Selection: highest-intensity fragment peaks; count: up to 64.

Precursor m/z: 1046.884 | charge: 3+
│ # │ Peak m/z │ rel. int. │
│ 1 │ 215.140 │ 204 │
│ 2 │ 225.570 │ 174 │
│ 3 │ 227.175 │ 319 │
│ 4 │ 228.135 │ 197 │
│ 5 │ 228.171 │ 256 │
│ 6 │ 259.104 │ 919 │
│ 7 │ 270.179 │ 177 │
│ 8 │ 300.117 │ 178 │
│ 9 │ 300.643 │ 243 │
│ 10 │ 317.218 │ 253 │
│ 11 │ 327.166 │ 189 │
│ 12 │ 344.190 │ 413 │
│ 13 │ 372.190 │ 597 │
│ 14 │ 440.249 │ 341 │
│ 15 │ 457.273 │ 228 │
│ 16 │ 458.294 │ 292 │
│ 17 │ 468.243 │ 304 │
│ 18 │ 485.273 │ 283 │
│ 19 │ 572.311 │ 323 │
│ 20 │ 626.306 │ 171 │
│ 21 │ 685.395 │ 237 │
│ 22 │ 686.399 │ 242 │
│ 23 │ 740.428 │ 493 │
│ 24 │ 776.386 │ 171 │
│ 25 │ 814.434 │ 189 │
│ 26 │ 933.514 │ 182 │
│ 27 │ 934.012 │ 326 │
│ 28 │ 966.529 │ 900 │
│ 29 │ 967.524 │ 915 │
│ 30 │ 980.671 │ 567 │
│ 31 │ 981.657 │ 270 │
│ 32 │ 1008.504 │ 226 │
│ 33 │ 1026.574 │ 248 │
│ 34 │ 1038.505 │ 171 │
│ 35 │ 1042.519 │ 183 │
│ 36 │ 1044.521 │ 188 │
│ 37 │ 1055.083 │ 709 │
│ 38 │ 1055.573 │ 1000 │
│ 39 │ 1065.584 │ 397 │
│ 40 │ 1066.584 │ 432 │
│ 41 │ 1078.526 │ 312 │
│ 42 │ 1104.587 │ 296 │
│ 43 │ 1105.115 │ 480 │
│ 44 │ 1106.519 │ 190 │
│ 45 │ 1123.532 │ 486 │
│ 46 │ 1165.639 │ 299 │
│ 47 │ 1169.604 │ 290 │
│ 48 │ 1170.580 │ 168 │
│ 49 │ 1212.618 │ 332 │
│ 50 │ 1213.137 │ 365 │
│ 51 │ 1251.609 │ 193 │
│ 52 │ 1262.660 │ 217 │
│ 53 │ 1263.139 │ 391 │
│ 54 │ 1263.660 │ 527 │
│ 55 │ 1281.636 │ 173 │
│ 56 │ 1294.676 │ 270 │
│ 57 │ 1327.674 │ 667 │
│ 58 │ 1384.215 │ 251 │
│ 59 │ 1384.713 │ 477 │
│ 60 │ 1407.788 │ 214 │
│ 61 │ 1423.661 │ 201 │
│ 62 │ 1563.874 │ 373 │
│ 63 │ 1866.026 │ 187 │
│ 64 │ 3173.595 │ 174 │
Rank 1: SGNLLETSEVGWTSNPEELDPIRLALLGK
How sure: probable
Close rivals: none in contention
PTMs: none
Elemental formula: C138H224N36O47
Backbone bonds with an ion: 10 of 28
Protein match: Centrosomal protein of 192 kDa (CEP192, Q8TEP8)
Residues: 1144-1172
Residues whose order the peaks leave open: S1-N3, E6-T7, S8-E9, T13-D20, P21-L26, L27-K29
Interpreted peaks: {"317.218": "y3", "980.671": "y9", "1866.026": "y17", "933.514": "y17²⁺", "1026.574": "y18²⁺", "1055.083": "y19²⁺", "1104.587": "y20²⁺", "1212.618": "y22²⁺", "1327.674": "y24²⁺", "1384.215": "y25²⁺", "259.104": "b3", "372.190": "b4", "485.273": "b5", "468.243": "b5-NH3", "344.190": "a4", "457.273": "a5", "934.012": "y17²⁺+i", "1384.713": "y25²⁺+i"}

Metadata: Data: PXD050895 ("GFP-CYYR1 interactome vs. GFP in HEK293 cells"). Derived from Homo sapiens. Recorded for this sample: strain: HEK293; material: cell lysate; extract: GFP-Trap affinity pull-down. Protein digestion was performed with trypsin. Measured on Q Exactive HF-X (HCD).